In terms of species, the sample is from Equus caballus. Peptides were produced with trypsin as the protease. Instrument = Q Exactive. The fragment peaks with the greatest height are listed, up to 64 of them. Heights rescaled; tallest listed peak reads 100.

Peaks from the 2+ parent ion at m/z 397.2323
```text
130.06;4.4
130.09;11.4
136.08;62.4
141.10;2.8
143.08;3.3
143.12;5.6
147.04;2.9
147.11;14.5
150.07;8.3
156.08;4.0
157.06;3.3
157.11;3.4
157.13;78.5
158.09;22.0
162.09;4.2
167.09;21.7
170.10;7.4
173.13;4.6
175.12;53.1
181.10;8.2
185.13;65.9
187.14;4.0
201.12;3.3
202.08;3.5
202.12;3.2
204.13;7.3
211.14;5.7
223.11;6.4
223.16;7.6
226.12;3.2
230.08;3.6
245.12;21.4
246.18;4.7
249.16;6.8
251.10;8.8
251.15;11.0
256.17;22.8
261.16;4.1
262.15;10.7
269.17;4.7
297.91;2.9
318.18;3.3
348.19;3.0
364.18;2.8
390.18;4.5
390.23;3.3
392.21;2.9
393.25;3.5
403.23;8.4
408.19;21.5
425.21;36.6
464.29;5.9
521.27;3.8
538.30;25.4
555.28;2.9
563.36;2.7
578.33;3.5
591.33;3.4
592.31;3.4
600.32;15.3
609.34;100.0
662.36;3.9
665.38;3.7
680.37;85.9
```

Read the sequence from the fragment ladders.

Precursor: m/z 397.2323; charge: 2+; neutral mass: 792.450 Da.

Series: y; read from: C-terminus; start: water plus a proton (19.018):
y1 175.12: +156.10 = R
y2 262.15: +87.03 = S
y3 425.21: +163.06 = Y
y4 538.30: +113.09 = L/I
y5 609.34: +71.04 = A
y6 680.37: +71.03 = A
From the final y ion to the whole peptide (MH+): 113.09 = L/I

b-ion series, N-terminus onward, starting at 1.007 (a proton):
b2 185.13: +184.12 = a mass that would fit A + L/I
b3 256.17: +71.04 = A

IAALYSR is the matched peptide, and its calculated mass is 792.449 Da. The mass differences alone cannot distinguish L from I.

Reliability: 99%
Interpreted peaks: {"immonium Y": 136.08, "AA internal": 143.08, "y1-H2O": 157.11, "a2": 157.13, "y1-NH3": 158.09, "y1": 175.12, "b2": 185.13, "YS-CO internal": 223.11, "y2-NH3": 245.12, "YS internal": 251.10, "b3": 256.17, "y2": 262.15, "ALY internal": 348.19, "y3-NH3": 408.19, "y3": 425.21, "y4-NH3": 521.27, "y4": 538.30, "y5-H2O": 591.33, "y5-NH3": 592.31, "y5": 609.34, "y6-H2O": 662.36, "y6": 680.37}